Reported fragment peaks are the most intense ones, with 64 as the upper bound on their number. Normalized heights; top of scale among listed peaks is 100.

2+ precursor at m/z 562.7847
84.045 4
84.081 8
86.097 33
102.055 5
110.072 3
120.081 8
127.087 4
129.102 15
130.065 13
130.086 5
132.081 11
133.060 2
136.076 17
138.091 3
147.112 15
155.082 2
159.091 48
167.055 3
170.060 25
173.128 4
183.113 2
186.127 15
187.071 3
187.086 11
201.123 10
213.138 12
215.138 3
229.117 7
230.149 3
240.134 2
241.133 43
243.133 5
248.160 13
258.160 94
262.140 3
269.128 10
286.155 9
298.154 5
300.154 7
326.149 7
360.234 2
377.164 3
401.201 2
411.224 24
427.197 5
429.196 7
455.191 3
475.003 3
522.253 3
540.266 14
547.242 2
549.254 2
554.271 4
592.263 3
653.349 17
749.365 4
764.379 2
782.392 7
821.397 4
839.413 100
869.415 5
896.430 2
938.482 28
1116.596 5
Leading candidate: WVGELEYTK
Estimated confidence: high
Modified residues: none | Formula: C53H77N11O16 | Theoretical neutral mass: 1123.5550 Da | Precursor error: -0.1 ppm | Matched intensity: 66% | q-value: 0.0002 | Residues whose order the peaks leave open: none
Annotation: 84.045 imm. E-H2O | 84.081 imm. K-NH3 | 86.097 imm. L/I | 102.055 imm. E | 129.102 y1-H2O | 130.086 y1-NH3 | 136.076 imm. Y | 147.112 y1 | 159.091 imm. W | 187.071 GE internal | 215.138 EL-CO internal | 230.149 y2-H2O | 243.133 EL internal | 248.160 y2 | 258.160 a2 | 286.155 b2 | 300.154 GEL internal | 411.224 y3 | 429.196 GELE internal | 522.253 y4-H2O | 540.266 y4 | 554.271 precursor-NH3²⁺ | 653.349 y5 | 764.379 y6-H2O | 782.392 y6 | 821.397 y7-H2O | 839.413 y7 | 938.482 y8

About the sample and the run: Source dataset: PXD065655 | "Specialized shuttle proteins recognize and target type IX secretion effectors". Sample organism: Flavobacterium johnsoniae. Digest: trypsin. Instrument used: Q Exactive Plus. Processing: isotope clusters collapsed and converted to charge 1; other peaks left as measured.